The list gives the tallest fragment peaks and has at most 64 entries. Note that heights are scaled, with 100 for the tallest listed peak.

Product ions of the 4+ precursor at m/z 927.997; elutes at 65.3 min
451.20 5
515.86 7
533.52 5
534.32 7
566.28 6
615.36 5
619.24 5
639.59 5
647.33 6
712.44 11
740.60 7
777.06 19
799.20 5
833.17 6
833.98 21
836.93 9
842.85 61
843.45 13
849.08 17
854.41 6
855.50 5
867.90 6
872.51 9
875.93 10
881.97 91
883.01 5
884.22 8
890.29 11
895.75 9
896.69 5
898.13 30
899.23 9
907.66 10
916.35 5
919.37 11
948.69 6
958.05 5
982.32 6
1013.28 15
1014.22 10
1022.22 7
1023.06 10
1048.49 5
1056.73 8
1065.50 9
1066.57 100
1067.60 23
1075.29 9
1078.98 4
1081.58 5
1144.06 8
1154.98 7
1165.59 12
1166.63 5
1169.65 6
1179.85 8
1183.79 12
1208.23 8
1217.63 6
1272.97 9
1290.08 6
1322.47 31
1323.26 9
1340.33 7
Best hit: [TMTpro]-TTSVISHTYEEIETESK[TMTpro]VPDNTTSK[TMTpro] (near certain)
Elemental formula: C142[13C]21H265N33[15N]6O57
Monoisotopic mass: 3707.9563 Da
Explained intensity: 63%
Cleavages seen: 14 of 24
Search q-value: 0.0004
Protein: Inactive tyrosine-protein kinase PEAK1 (PEAK1, Q9H792)
Taxon: Homo sapiens
Annotated peaks: y1 = 451.20 | b7^2+ = 515.86 | y3 = 639.59 | b10^2+ = 712.44 | y4 = 740.60 | b11^2+ = 777.06 | y10^2+ or b17-H2O^3+ = 842.85 | b17^3+ = 849.08 | y5 = 854.41 | b18^3+ = 881.97 | b13^2+ = 898.13 | y11^2+ = 907.66 | b14^2+ = 948.69 | y12^2+ = 958.05 | b15^2+ = 1013.28 | b16^2+ = 1056.73 | y7 = 1066.57 | y7 M+1 = 1067.60 | y15^2+ = 1144.06 | y8 = 1165.59 | y8 M+1 = 1166.63 | y16^2+ = 1208.23 | b17^2+ = 1272.97 | b18^2+ = 1322.47 | y18^2+ = 1340.33

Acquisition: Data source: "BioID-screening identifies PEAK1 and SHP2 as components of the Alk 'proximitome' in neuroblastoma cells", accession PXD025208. Sample species: Homo sapiens. The sample: strain: neuroblastoma cell line expressing inducible ALK-BirA*; material: cells; extract: streptavidin pull-down of biotinylated proteins. Digestion of the proteins employed trypsin. Precursors were fragmented using CID; instrument: Orbitrap Fusion Lumos. Low-resolution MS/MS; allow 0.5 m/z on fragment masses.